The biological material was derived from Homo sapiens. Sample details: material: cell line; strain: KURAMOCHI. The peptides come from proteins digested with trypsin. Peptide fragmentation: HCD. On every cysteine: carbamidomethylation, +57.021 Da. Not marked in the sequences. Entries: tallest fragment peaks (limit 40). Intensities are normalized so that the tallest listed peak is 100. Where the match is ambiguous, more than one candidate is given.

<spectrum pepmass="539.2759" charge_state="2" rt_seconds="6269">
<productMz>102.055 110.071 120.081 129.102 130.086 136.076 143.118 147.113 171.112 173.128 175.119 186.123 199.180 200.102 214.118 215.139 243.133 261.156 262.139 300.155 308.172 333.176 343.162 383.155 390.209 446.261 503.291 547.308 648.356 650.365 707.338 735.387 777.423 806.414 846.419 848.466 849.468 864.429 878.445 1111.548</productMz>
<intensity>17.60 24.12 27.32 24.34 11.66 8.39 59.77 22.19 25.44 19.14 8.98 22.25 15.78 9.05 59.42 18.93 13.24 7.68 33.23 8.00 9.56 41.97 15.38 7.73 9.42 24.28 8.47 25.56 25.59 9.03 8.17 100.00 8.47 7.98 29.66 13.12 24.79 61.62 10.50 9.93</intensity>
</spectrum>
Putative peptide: (carb)-GLESTTLADK
P(correct): 99%
Competing matches: none in contention
Modifications: carbamylation on the N-terminus
Formula: C44H76N12O19
Calculated mass: 1076.5350 Da
Share of listed intensity explained: 63%
Cleavages seen: 8 of 9
Measured neutral mass: 1076.537 Da
Order not fixed by the main ion series: G1-L2
Annotated peaks: {"102.055": "E immonium", "129.102": "y1-H2O", "130.086": "y1-NH3", "147.113": "y1", "186.123": "a2", "214.118": "b2", "215.139": "int. TL", "243.133": "int. LE", "262.139": "y2", "300.155": "int. LAD", "333.176": "y3", "343.162": "b3", "446.261": "y4", "547.308": "y5", "648.356": "y6", "735.387": "y7", "846.419": "y8-H2O", "864.429": "y8"}